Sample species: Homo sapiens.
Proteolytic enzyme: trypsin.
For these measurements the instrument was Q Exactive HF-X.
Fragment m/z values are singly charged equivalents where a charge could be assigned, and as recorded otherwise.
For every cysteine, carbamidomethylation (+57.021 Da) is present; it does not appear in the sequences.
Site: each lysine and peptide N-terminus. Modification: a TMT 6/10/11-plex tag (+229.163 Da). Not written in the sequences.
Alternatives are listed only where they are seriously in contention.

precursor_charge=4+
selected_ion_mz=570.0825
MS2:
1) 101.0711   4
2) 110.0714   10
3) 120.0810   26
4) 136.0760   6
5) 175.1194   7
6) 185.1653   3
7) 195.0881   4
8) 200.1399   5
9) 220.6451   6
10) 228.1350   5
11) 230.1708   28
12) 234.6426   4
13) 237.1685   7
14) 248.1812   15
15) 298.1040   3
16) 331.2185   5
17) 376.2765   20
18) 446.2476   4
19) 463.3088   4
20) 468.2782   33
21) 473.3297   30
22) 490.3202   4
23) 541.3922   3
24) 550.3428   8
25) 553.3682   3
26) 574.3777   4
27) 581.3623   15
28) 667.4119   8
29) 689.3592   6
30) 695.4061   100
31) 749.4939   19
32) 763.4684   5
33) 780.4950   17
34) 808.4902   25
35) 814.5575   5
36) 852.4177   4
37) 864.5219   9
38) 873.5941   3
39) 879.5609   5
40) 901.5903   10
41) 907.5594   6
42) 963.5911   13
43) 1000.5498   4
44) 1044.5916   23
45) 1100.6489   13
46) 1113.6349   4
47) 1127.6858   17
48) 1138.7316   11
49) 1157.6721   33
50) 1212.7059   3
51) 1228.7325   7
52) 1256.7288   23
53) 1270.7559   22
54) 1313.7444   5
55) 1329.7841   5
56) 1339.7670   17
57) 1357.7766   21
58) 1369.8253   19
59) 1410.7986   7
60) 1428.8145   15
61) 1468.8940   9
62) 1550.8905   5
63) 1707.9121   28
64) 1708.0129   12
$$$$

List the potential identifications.
KLNSPEETAFQTPK [99%]

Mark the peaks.
101.0711	imm. Q
120.0810	imm. F
230.1708	cleaved tag
237.1685	y2++
376.2765	y1
473.3297	y2
574.3777	y3
814.5575	b3
873.5941	a4
901.5903	b4
1127.6858	b6
1228.7325	a7
1256.7288	b7
1329.7841	a8
1339.7670	b8-H2O
1357.7766	b8
1410.7986	b9-H2O
1428.8145	b9